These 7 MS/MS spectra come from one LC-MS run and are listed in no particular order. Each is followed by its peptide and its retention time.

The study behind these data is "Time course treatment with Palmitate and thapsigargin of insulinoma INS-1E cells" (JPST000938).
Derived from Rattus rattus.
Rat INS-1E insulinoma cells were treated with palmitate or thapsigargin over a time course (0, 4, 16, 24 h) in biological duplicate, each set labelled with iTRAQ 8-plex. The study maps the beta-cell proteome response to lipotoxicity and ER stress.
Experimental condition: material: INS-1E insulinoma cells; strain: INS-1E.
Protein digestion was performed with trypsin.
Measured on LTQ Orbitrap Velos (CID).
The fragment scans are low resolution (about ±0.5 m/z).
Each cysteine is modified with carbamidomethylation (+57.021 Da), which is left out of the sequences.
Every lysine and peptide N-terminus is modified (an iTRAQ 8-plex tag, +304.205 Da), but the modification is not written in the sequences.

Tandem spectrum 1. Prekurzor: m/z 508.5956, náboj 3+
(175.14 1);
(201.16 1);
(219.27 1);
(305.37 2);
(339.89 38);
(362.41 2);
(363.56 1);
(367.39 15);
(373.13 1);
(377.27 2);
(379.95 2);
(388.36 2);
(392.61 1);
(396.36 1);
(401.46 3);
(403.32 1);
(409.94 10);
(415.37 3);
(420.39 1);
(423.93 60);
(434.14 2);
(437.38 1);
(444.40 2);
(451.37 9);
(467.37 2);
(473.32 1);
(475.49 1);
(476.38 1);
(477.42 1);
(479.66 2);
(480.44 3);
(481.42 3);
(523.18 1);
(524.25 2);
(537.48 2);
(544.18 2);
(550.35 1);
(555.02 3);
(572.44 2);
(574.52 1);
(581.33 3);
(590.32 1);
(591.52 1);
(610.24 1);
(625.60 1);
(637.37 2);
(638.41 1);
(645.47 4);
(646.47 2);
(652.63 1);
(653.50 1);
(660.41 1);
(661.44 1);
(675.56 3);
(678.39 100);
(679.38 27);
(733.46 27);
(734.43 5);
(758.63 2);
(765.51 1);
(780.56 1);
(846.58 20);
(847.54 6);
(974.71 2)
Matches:
1. EGNQIPGFSDR: 99%
Assigned peaks:
(175.14 1) (unassigned);
(201.16 1) (unassigned);
(219.27 1) (unassigned);
(305.37 2) (unassigned);
(339.89 38) (y6^2+);
(362.41 2) (unassigned);
(363.56 1) (unassigned);
(367.39 15) (b4^2+);
(373.13 1) (unassigned);
(377.27 2) (unassigned);
(379.95 2) (unassigned);
(388.36 2) (unassigned);
(392.61 1) (unassigned);
(396.36 1) (unassigned);
(401.46 3) (unassigned);
(403.32 1) (unassigned);
(409.94 10) (unassigned);
(415.37 3) (unassigned);
(420.39 1) (unassigned);
(423.93 60) (b5^2+);
(434.14 2) (unassigned);
(437.38 1) (unassigned);
(444.40 2) (unassigned);
(451.37 9) (y8-18^2+);
(467.37 2) (unassigned);
(473.32 1) (unassigned);
(475.49 1) (unassigned);
(476.38 1) (unassigned);
(477.42 1) (unassigned);
(479.66 2) (unassigned);
(480.44 3) (unassigned);
(481.42 3) (unassigned);
(523.18 1) (unassigned);
(524.25 2) (unassigned);
(537.48 2) (unassigned);
(544.18 2) (unassigned);
(550.35 1) (unassigned);
(555.02 3) (unassigned);
(572.44 2) (unassigned);
(574.52 1) (unassigned);
(581.33 3) (y5);
(590.32 1) (unassigned);
(591.52 1) (unassigned);
(610.24 1) (unassigned);
(625.60 1) (unassigned);
(637.37 2) (unassigned);
(638.41 1) (unassigned);
(645.47 4) (unassigned);
(646.47 2) (unassigned);
(652.63 1) (unassigned);
(653.50 1) (unassigned);
(660.41 1) (unassigned);
(661.44 1) (unassigned);
(675.56 3) (b10^2+);
(678.39 100) (y6);
(679.38 27) (y6 iso1);
(733.46 27) (b4);
(734.43 5) (b4 iso1);
(758.63 2) (unassigned);
(765.51 1) (unassigned);
(780.56 1) (unassigned);
(846.58 20) (b5);
(847.54 6) (b5 iso1);
(974.71 2) (unassigned)
tR = 47.9 min

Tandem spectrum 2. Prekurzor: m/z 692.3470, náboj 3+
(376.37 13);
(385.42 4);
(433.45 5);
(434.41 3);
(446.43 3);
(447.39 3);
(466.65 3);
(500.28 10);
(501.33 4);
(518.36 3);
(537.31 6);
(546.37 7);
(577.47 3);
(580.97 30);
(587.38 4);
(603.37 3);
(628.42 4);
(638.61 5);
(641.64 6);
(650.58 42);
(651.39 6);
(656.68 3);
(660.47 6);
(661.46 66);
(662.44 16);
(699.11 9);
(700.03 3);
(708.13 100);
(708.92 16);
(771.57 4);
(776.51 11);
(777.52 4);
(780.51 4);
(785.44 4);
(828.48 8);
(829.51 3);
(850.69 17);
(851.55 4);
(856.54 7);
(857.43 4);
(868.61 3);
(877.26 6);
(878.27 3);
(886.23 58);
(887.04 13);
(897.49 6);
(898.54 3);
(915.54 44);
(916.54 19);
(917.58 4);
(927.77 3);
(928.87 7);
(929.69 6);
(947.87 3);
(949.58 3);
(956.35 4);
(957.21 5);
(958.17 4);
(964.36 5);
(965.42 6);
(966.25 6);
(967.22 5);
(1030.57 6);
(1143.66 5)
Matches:
1. AGLDDRLDSGSFSSTSR: 99%
Assigned peaks:
(376.37 13) (b1);
(385.42 4) (unassigned);
(433.45 5) (b2);
(434.41 3) (unassigned);
(446.43 3) (unassigned);
(447.39 3) (unassigned);
(466.65 3) (unassigned);
(500.28 10) (unassigned);
(501.33 4) (unassigned);
(518.36 3) (unassigned);
(537.31 6) (y5);
(546.37 7) (b3);
(577.47 3) (unassigned);
(580.97 30) (b8^2+);
(587.38 4) (unassigned);
(603.37 3) (unassigned);
(628.42 4) (unassigned);
(638.61 5) (unassigned);
(641.64 6) (unassigned);
(650.58 42) (y12^2+);
(651.39 6) (unassigned);
(656.68 3) (unassigned);
(660.47 6) (unassigned);
(661.46 66) (b4);
(662.44 16) (b4 iso1);
(699.11 9) (y13-18^2+);
(700.03 3) (unassigned);
(708.13 100) (y13^2+);
(708.92 16) (unassigned);
(771.57 4) (y7);
(776.51 11) (b5);
(777.52 4) (b5 iso1);
(780.51 4) (unassigned);
(785.44 4) (unassigned);
(828.48 8) (y8);
(829.51 3) (y8 iso1);
(850.69 17) (y16^2+);
(851.55 4) (unassigned);
(856.54 7) (unassigned);
(857.43 4) (unassigned);
(868.61 3) (unassigned);
(877.26 6) (unassigned);
(878.27 3) (unassigned);
(886.23 58) (unassigned);
(887.04 13) (unassigned);
(897.49 6) (unassigned);
(898.54 3) (unassigned);
(915.54 44) (y9);
(916.54 19) (y9 iso1);
(917.58 4) (unassigned);
(927.77 3) (unassigned);
(928.87 7) (unassigned);
(929.69 6) (unassigned);
(947.87 3) (unassigned);
(949.58 3) (unassigned);
(956.35 4) (unassigned);
(957.21 5) (unassigned);
(958.17 4) (unassigned);
(964.36 5) (unassigned);
(965.42 6) (unassigned);
(966.25 6) (unassigned);
(967.22 5) (unassigned);
(1030.57 6) (y10);
(1143.66 5) (y11)
tR = 48.8 min

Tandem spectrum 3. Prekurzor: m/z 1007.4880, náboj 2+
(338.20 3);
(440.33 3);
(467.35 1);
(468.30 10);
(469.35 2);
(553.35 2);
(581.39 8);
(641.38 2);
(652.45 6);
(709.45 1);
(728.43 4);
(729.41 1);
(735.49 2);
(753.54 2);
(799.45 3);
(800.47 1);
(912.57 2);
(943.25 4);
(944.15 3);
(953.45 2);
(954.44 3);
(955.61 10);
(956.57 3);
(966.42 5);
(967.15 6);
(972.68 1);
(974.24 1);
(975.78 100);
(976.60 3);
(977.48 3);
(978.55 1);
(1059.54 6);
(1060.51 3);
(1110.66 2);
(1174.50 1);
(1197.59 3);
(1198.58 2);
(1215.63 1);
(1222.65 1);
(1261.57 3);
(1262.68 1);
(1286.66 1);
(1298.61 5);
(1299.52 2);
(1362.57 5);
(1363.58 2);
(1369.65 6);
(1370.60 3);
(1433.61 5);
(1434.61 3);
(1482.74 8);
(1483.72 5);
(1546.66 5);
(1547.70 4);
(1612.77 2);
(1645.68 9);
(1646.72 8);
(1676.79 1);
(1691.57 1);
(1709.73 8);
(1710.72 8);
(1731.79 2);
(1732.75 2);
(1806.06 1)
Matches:
1. YLATSDM(+15.99)LASSSEYR: 99%
Assigned peaks:
(338.20 3) (y2);
(440.33 3) (a1);
(467.35 1) (unassigned);
(468.30 10) (b1);
(469.35 2) (b1 iso1);
(553.35 2) (a2);
(581.39 8) (b2);
(641.38 2) (unassigned);
(652.45 6) (b3);
(709.45 1) (unassigned);
(728.43 4) (y6);
(729.41 1) (y6 iso1);
(735.49 2) (b4-18);
(753.54 2) (unassigned);
(799.45 3) (y7);
(800.47 1) (y7 iso1);
(912.57 2) (unassigned);
(943.25 4) (unassigned);
(944.15 3) (unassigned);
(953.45 2) (unassigned);
(954.44 3) (unassigned);
(955.61 10) (b6);
(956.57 3) (b6 iso1);
(966.42 5) (unassigned);
(967.15 6) (unassigned);
(972.68 1) (unassigned);
(974.24 1) (unassigned);
(975.78 100) (unassigned);
(976.60 3) (unassigned);
(977.48 3) (unassigned);
(978.55 1) (unassigned);
(1059.54 6) (y9);
(1060.51 3) (y9 iso1);
(1110.66 2) (unassigned);
(1174.50 1) (unassigned);
(1197.59 3) (b8-18);
(1198.58 2) (b8-18 iso1);
(1215.63 1) (b8);
(1222.65 1) (unassigned);
(1261.57 3) (y11);
(1262.68 1) (y11 iso1);
(1286.66 1) (b9);
(1298.61 5) (unassigned);
(1299.52 2) (unassigned);
(1362.57 5) (y12);
(1363.58 2) (y12 iso1);
(1369.65 6) (unassigned);
(1370.60 3) (unassigned);
(1433.61 5) (y13);
(1434.61 3) (y13 iso1);
(1482.74 8) (unassigned);
(1483.72 5) (unassigned);
(1546.66 5) (y14);
(1547.70 4) (unassigned);
(1612.77 2) (unassigned);
(1645.68 9) (unassigned);
(1646.72 8) (unassigned);
(1676.79 1) (b13);
(1691.57 1) (unassigned);
(1709.73 8) (unassigned);
(1710.72 8) (unassigned);
(1731.79 2) (unassigned);
(1732.75 2) (unassigned);
(1806.06 1) (unassigned)
tR = 58.4 min

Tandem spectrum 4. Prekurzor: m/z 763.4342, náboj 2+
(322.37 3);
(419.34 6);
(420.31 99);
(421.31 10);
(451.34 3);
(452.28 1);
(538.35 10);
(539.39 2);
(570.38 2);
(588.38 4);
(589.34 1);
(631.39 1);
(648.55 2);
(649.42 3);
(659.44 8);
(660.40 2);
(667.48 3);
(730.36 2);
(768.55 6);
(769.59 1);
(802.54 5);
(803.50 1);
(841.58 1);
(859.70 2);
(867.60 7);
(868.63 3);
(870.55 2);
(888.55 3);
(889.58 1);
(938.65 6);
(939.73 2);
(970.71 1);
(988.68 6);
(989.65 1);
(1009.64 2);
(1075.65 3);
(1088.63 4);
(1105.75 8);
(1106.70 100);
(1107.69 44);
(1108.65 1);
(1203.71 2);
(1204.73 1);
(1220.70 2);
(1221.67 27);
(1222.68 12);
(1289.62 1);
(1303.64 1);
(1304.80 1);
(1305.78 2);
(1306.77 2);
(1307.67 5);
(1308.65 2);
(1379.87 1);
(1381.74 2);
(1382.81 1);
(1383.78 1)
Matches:
1. DPAAVTESK: 99%
Assigned peaks:
(322.37 3) (unassigned);
(419.34 6) (unassigned);
(420.31 99) (b1);
(421.31 10) (b1 iso1);
(451.34 3) (y1);
(452.28 1) (y1 iso1);
(538.35 10) (y2);
(539.39 2) (y2 iso1);
(570.38 2) (unassigned);
(588.38 4) (b3);
(589.34 1) (b3 iso1);
(631.39 1) (unassigned);
(648.55 2) (unassigned);
(649.42 3) (y3-18);
(659.44 8) (b4);
(660.40 2) (b4 iso1);
(667.48 3) (y3);
(730.36 2) (unassigned);
(768.55 6) (y4);
(769.59 1) (y4 iso1);
(802.54 5) (unassigned);
(803.50 1) (unassigned);
(841.58 1) (unassigned);
(859.70 2) (unassigned);
(867.60 7) (y5);
(868.63 3) (y5 iso1);
(870.55 2) (unassigned);
(888.55 3) (unassigned);
(889.58 1) (unassigned);
(938.65 6) (y6);
(939.73 2) (y6 iso1);
(970.71 1) (unassigned);
(988.68 6) (b7);
(989.65 1) (b7 iso1);
(1009.64 2) (unassigned);
(1075.65 3) (b8);
(1088.63 4) (y8-18);
(1105.75 8) (unassigned);
(1106.70 100) (y8);
(1107.69 44) (y8 iso1);
(1108.65 1) (unassigned);
(1203.71 2) (unassigned);
(1204.73 1) (unassigned);
(1220.70 2) (unassigned);
(1221.67 27) (unassigned);
(1222.68 12) (unassigned);
(1289.62 1) (unassigned);
(1303.64 1) (unassigned);
(1304.80 1) (unassigned);
(1305.78 2) (unassigned);
(1306.77 2) (unassigned);
(1307.67 5) (unassigned);
(1308.65 2) (unassigned);
(1379.87 1) (unassigned);
(1381.74 2) (unassigned);
(1382.81 1) (unassigned);
(1383.78 1) (unassigned)
tR = 25.0 min

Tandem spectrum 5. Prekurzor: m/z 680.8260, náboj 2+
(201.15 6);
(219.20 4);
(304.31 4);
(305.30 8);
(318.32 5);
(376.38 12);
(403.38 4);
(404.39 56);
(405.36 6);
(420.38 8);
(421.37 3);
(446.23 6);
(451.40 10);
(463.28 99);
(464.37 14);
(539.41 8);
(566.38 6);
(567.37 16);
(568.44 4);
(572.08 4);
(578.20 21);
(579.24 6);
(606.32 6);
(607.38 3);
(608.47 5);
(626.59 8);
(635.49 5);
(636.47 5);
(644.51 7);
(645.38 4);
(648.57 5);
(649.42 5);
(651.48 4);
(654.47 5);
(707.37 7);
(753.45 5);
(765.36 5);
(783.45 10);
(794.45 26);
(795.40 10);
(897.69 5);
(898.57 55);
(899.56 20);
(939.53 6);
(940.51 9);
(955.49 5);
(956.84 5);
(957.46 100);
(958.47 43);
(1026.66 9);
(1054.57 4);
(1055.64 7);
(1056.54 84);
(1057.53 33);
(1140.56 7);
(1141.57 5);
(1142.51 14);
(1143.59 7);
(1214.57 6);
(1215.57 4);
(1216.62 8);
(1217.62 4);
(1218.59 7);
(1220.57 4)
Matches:
1. VYSEDGACR: 99%
Assigned peaks:
(201.15 6) (unassigned);
(219.20 4) (unassigned);
(304.31 4) (unassigned);
(305.30 8) (unassigned);
(318.32 5) (unassigned);
(376.38 12) (a1);
(403.38 4) (unassigned);
(404.39 56) (b1);
(405.36 6) (b1 iso1);
(420.38 8) (unassigned);
(421.37 3) (unassigned);
(446.23 6) (y4-17);
(451.40 10) (unassigned);
(463.28 99) (y4);
(464.37 14) (y4 iso1);
(539.41 8) (a2);
(566.38 6) (unassigned);
(567.37 16) (b2);
(568.44 4) (b2 iso1);
(572.08 4) (unassigned);
(578.20 21) (y5);
(579.24 6) (y5 iso1);
(606.32 6) (unassigned);
(607.38 3) (unassigned);
(608.47 5) (unassigned);
(626.59 8) (a3);
(635.49 5) (unassigned);
(636.47 5) (b3-18);
(644.51 7) (unassigned);
(645.38 4) (unassigned);
(648.57 5) (unassigned);
(649.42 5) (unassigned);
(651.48 4) (unassigned);
(654.47 5) (b3);
(707.37 7) (y6);
(753.45 5) (unassigned);
(765.36 5) (unassigned);
(783.45 10) (b4);
(794.45 26) (y7);
(795.40 10) (y7 iso1);
(897.69 5) (unassigned);
(898.57 55) (b5);
(899.56 20) (b5 iso1);
(939.53 6) (y8-18);
(940.51 9) (y8-17);
(955.49 5) (b6);
(956.84 5) (unassigned);
(957.46 100) (y8);
(958.47 43) (y8 iso1);
(1026.66 9) (b7);
(1054.57 4) (unassigned);
(1055.64 7) (unassigned);
(1056.54 84) (unassigned);
(1057.53 33) (unassigned);
(1140.56 7) (unassigned);
(1141.57 5) (unassigned);
(1142.51 14) (unassigned);
(1143.59 7) (unassigned);
(1214.57 6) (unassigned);
(1215.57 4) (unassigned);
(1216.62 8) (unassigned);
(1217.62 4) (unassigned);
(1218.59 7) (unassigned);
(1220.57 4) (unassigned)
tR = 14.2 min

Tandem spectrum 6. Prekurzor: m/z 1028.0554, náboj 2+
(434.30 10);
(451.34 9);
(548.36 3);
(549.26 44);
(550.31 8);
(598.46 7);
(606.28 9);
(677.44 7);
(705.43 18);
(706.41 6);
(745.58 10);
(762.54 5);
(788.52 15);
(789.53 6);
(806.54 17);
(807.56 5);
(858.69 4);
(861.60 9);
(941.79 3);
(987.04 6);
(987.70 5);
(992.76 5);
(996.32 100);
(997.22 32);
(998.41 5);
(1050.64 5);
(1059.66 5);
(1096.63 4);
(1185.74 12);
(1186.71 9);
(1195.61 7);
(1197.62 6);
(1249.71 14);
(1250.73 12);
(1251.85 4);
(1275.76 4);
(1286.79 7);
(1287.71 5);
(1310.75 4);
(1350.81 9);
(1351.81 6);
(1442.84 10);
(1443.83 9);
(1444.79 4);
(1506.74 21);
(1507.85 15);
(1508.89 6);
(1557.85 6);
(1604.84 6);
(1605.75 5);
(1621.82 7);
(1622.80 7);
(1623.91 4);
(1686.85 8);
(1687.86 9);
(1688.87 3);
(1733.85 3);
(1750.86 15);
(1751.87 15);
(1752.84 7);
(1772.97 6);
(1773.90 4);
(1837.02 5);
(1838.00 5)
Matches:
1. EDGVTPFM(+15.99)IFFK: 99%
Assigned peaks:
(434.30 10) (b1);
(451.34 9) (y1);
(548.36 3) (unassigned);
(549.26 44) (b2);
(550.31 8) (b2 iso1);
(598.46 7) (y2);
(606.28 9) (b3);
(677.44 7) (a4);
(705.43 18) (b4);
(706.41 6) (b4 iso1);
(745.58 10) (y3);
(762.54 5) (unassigned);
(788.52 15) (b5-18);
(789.53 6) (b5-18 iso1);
(806.54 17) (b5);
(807.56 5) (b5 iso1);
(858.69 4) (y4);
(861.60 9) (unassigned);
(941.79 3) (unassigned);
(987.04 6) (unassigned);
(987.70 5) (y5-18);
(992.76 5) (unassigned);
(996.32 100) (unassigned);
(997.22 32) (unassigned);
(998.41 5) (unassigned);
(1050.64 5) (b7);
(1059.66 5) (unassigned);
(1096.63 4) (unassigned);
(1185.74 12) (unassigned);
(1186.71 9) (unassigned);
(1195.61 7) (unassigned);
(1197.62 6) (b8);
(1249.71 14) (y7);
(1250.73 12) (y7 iso1);
(1251.85 4) (unassigned);
(1275.76 4) (unassigned);
(1286.79 7) (unassigned);
(1287.71 5) (unassigned);
(1310.75 4) (b9);
(1350.81 9) (y8);
(1351.81 6) (y8 iso1);
(1442.84 10) (unassigned);
(1443.83 9) (unassigned);
(1444.79 4) (unassigned);
(1506.74 21) (y10);
(1507.85 15) (y10 iso1);
(1508.89 6) (unassigned);
(1557.85 6) (unassigned);
(1604.84 6) (unassigned);
(1605.75 5) (unassigned);
(1621.82 7) (y11);
(1622.80 7) (y11 iso1);
(1623.91 4) (unassigned);
(1686.85 8) (unassigned);
(1687.86 9) (unassigned);
(1688.87 3) (unassigned);
(1733.85 3) (unassigned);
(1750.86 15) (unassigned);
(1751.87 15) (unassigned);
(1752.84 7) (unassigned);
(1772.97 6) (unassigned);
(1773.90 4) (unassigned);
(1837.02 5) (unassigned);
(1838.00 5) (unassigned)
tR = 81.9 min

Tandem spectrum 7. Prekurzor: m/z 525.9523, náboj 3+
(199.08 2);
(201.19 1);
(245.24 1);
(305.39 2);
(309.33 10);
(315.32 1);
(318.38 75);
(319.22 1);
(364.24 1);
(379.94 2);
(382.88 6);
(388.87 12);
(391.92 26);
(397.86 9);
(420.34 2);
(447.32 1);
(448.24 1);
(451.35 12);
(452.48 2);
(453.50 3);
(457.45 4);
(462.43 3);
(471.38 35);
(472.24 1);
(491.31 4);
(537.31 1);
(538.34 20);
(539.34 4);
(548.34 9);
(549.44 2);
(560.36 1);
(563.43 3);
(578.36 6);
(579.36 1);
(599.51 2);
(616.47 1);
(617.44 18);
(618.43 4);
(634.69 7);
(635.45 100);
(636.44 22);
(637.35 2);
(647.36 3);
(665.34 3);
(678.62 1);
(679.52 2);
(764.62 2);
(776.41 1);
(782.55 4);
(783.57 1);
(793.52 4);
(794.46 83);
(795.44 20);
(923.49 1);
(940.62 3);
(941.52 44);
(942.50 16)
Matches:
1. DASSEFPSK: 99%
Assigned peaks:
(199.08 2) (unassigned);
(201.19 1) (unassigned);
(245.24 1) (unassigned);
(305.39 2) (unassigned);
(309.33 10) (unassigned);
(315.32 1) (unassigned);
(318.38 75) (y3^2+);
(319.22 1) (unassigned);
(364.24 1) (unassigned);
(379.94 2) (unassigned);
(382.88 6) (y4-18^2+);
(388.87 12) (b5-18^2+);
(391.92 26) (y4^2+);
(397.86 9) (b5^2+);
(420.34 2) (b1);
(447.32 1) (unassigned);
(448.24 1) (unassigned);
(451.35 12) (y1);
(452.48 2) (y1 iso1);
(453.50 3) (unassigned);
(457.45 4) (unassigned);
(462.43 3) (b6-18^2+);
(471.38 35) (b6^2+);
(472.24 1) (unassigned);
(491.31 4) (b2);
(537.31 1) (unassigned);
(538.34 20) (y2);
(539.34 4) (y2 iso1);
(548.34 9) (unassigned);
(549.44 2) (unassigned);
(560.36 1) (unassigned);
(563.43 3) (b8^2+);
(578.36 6) (b3);
(579.36 1) (b3 iso1);
(599.51 2) (unassigned);
(616.47 1) (unassigned);
(617.44 18) (y3-18);
(618.43 4) (unassigned);
(634.69 7) (unassigned);
(635.45 100) (y3);
(636.44 22) (y3 iso1);
(637.35 2) (unassigned);
(647.36 3) (b4-18);
(665.34 3) (b4);
(678.62 1) (unassigned);
(679.52 2) (unassigned);
(764.62 2) (unassigned);
(776.41 1) (unassigned);
(782.55 4) (y4);
(783.57 1) (y4 iso1);
(793.52 4) (unassigned);
(794.46 83) (b5);
(795.44 20) (b5 iso1);
(923.49 1) (unassigned);
(940.62 3) (unassigned);
(941.52 44) (b6);
(942.50 16) (b6 iso1)
tR = 36.3 min